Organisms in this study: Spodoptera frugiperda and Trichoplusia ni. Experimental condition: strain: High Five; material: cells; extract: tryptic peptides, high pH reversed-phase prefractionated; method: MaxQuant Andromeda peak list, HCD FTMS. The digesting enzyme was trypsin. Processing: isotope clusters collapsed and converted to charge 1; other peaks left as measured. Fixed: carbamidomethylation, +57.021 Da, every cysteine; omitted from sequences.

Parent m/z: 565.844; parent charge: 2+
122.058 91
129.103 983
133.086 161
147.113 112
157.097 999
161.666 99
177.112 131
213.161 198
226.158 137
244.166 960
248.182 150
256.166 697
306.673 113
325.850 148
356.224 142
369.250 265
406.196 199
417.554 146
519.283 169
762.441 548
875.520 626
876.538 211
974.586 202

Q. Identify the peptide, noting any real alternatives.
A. (+43.01)-IVILEYIPK (probable)

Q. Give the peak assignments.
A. y1+ +K 147.11, y2+ +P 244.17, y6+ 762.44, y7+ +I 875.52, y8+ +V 974.59, b1+ +(+43.01)-I 157.10, b2+ +V 256.17, b3+ +I 369.25, a1+ 129.10, int(VI) 213.16, int(LEY) 406.20, int(ILEY) 519.28

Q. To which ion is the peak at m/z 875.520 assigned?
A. Assignment for m/z 875.520: y7+, i.e. the last 7 residues (ILEYIPK), charge 1+.

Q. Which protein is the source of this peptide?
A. Splicing factor 3B subunit 3 (LOC118272436, A0A2H1W0W3, Spodoptera frugiperda), residues 87 to 95 (shared; other genes: 1).

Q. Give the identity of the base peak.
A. That peak, m/z 157.097, is b1+: the first residue (I), charge 1+.

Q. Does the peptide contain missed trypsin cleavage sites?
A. No missed cleavages.